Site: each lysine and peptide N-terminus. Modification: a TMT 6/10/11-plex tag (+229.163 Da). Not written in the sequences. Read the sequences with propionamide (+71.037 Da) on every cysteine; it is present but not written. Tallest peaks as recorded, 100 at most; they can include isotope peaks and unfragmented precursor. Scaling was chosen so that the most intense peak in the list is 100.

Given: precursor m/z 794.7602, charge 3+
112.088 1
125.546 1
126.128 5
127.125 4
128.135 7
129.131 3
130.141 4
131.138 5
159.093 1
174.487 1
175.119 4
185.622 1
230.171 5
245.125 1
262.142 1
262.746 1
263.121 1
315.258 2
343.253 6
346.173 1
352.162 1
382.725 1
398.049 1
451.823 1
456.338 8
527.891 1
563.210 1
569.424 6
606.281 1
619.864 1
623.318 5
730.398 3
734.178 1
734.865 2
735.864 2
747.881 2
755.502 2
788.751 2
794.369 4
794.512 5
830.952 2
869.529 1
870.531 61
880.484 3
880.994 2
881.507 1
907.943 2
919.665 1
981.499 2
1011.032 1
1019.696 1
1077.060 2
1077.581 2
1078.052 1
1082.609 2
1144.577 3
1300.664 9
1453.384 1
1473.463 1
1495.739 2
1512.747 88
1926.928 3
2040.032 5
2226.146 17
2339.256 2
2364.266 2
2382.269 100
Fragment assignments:
y1 175.119
y5 623.318
y9 981.499
y10 1144.577
y11 1300.664
y13 1512.747
y16 1926.928
y17 2040.032
b1 343.253
b2 456.338
b3 569.424
b4 755.502
b5 870.531
b7 1082.609
b8++ 619.864
b12++ 830.952
b13++ 880.484
y2-NH3 245.125
y3-NH3 346.173
y5-NH3 606.281
y13-NH3 1495.739
y13-H2O++ 747.881
a1 315.258
p-H2O+++ 788.751
p 2382.269
imm R-NH3 112.088
imm W 159.093
whole tag 230.171
reporter ion 126.128
reporter ion 127.125
reporter ion 128.135
reporter ion 129.131
reporter ion 130.141
reporter ion 131.138
Possible sequences:
  LILWDPDRYGTTVPYTSR	0.99
Molecular formula: C107[13C]4H169N26[15N]O31
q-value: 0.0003
Stretches of unproven order: P6-D7, G10-T12, P14-S17

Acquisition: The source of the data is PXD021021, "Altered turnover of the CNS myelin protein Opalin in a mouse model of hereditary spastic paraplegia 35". Sampled organism(s): Mus musculus. Recorded for this sample: material: brain myelin; mixed conditions: wild type and FA2H knockout at 6, 13 and 17 months. enzyme=trypsin. Tandem mass spectra were obtained on LTQ Orbitrap Velos. The peak lists were processed by MaxQuant, which moves fragments of known charge to their 1+ m/z.